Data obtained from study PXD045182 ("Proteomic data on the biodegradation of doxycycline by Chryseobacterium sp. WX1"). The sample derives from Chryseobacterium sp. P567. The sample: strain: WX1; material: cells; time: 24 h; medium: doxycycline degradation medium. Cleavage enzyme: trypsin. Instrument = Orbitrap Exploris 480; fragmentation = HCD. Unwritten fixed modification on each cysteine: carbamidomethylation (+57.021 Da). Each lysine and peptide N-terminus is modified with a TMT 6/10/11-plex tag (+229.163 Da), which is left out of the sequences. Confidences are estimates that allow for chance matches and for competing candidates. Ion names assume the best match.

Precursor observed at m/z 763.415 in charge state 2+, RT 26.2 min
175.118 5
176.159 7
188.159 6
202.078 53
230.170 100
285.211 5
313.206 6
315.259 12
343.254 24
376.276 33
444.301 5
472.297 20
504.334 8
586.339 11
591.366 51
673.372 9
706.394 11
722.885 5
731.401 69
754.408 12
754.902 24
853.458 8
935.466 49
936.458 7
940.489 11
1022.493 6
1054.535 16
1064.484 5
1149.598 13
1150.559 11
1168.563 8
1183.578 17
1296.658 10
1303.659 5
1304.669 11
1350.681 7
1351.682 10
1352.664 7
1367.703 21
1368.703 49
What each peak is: 230.170 = whole tag, 315.259 = a1, 343.254 = b1, 376.276 = y1, 444.301 = a2, 472.297 = b2, 504.334 = y2, 586.339 = b3, 591.366 = y3, 673.372 = b4, 706.394 = y4, 754.408 = prec-H2O²⁺, 754.902 = prec-NH3²⁺, 853.458 = y5, 935.466 = b6, 940.489 = y6, 1022.493 = b7, 1054.535 = y7, 1150.559 = b8, 1183.578 = y8
Candidate: LENSFDSQK
Probability: 99%
Lower-ranked matches: n/a
Calculated mass: 1524.8190 Da | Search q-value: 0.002 | Protein: histidine kinase (EU348_05780, A0A411DK31)